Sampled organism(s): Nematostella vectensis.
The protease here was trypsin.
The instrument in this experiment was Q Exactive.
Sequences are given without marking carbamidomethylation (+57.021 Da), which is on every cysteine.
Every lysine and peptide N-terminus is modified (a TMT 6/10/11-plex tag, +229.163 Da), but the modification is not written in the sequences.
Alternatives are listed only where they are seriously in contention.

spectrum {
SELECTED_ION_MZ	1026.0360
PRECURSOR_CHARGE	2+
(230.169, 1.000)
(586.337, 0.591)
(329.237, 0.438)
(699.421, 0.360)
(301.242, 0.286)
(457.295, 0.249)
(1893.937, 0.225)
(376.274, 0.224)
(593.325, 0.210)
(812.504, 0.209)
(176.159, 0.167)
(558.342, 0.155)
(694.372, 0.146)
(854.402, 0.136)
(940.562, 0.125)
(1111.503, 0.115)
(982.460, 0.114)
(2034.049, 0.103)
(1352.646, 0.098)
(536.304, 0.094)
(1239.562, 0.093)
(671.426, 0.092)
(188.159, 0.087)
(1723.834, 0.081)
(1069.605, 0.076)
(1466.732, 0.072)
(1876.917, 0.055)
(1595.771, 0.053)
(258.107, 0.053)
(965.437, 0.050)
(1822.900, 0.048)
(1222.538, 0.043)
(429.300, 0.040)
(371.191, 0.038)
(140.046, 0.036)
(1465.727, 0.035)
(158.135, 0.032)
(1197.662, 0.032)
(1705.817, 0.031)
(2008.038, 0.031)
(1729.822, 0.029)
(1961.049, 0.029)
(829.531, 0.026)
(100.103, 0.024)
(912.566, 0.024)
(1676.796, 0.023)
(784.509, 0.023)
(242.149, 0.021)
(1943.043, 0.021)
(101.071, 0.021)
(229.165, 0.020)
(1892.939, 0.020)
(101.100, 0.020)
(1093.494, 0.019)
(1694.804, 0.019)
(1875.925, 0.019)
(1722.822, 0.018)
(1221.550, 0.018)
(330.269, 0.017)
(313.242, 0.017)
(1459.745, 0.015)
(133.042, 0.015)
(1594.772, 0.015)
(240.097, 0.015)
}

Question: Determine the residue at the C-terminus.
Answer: Lysine, written K.

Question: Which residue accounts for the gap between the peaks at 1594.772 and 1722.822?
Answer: Measured gap 128.050 versus residue mass 128.059: a match to glutamine (Q).

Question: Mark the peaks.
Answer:
- y1 +K, 376.27
- y2 +C, 536.30
- y3 +G, 593.33
- y4 +T, 694.37
- y5 +C, 854.40
- y6 +Q, 982.46
- y7 +E, 1111.50
- y8 +Q, 1239.56
- y9 +L, 1352.65
- y10 +I, 1465.73
- y11 +E, 1594.77
- y12 +Q, 1722.82
- b1 +V, 329.24
- b2 +Q, 457.30
- b3 +E, 586.34
- b4 +I, 699.42
- b5 +L, 812.50
- b6 +Q, 940.56
- b7 +E, 1069.61
- b8 +Q, 1197.66
- y6-NH3, 965.44
- y7-H2O, 1093.49
- y8-H2O, 1221.55
- y8-NH3, 1222.54
- a1, 301.24
- a2, 429.30
- a3, 558.34
- a4, 671.43
- a5, 784.51
- a6, 912.57
- internal QE-H2O, 240.10
- internal LQ, 242.15
- internal QE, 258.11
- internal QEI, 371.19
- Imm-Q, 101.07
- Imm-C(cam), 133.04
- whole tag, 230.17

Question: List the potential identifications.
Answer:
1. VQEILQEQCTGCK: confident, 99%

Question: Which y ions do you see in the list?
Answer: y1, y2, y3, y4, y5, y6, y7, y8, y9, y10, y11 and y12.

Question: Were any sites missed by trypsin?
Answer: No missed cleavages.